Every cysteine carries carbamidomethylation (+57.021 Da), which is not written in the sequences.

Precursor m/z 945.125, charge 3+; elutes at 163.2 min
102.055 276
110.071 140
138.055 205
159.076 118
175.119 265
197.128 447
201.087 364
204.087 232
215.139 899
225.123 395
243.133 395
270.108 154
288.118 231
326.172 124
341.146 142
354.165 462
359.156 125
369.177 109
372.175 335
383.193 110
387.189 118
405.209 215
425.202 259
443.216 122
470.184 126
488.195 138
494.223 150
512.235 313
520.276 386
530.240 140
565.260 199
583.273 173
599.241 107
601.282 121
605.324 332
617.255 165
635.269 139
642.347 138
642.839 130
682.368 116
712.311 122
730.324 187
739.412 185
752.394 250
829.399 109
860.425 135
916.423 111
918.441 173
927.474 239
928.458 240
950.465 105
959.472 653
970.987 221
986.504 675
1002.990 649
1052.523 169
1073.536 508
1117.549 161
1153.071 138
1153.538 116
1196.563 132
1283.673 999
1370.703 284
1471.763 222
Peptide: EIEASAEVSPTTM(+15.99)TSPISPHFTVTER (prob. 99%)
Mods: oxidation on M13
Molecular formula: C121H193N31O45S
Bonds covered: 18 of 25
Organism: Homo sapiens
Ions assigned: y1 at 175.119 | y3 at 405.209 | y5 at 605.324 | y6 at 752.394 | y8 at 986.504 | y9 at 1073.536 | y11 at 1283.673 | y11(2+) at 642.347 | y12 at 1370.703 | y13 at 1471.763 | y15(2+) at 860.425 | y17(2+) at 959.472 | y18(2+) at 1002.990 | y19(2+) at 1052.523 | b2 at 243.133 | b3 at 372.175 | b4 at 443.216 | b5 at 530.240 | b6 at 601.282 | b7 at 730.324 | b8 at 829.399 | b9 at 916.423 | y17-64(2+) at 927.474 | y17-18(2+) at 950.465 | y18-64(2+) at 970.987 | b2-18 at 225.123 | b3-18 at 354.165 | b4-18 at 425.202 | b5-18 at 512.235 | b6-18 at 583.273 | b7-18 at 712.311 | a1 at 102.055 | a2 at 215.139 | int AS at 159.076 | int EA at 201.087 | int EAS-18 at 270.108 | int EAS at 288.118 | int EASA at 359.156 | int SAEV at 387.189 | int PTTM(+15.99)TS at 635.269 | H immonium at 110.071

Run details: The sample originates from Homo sapiens. The sample: material: ejaculated spermatozoa. Digestion of the proteins employed trypsin. Fragmented using HCD.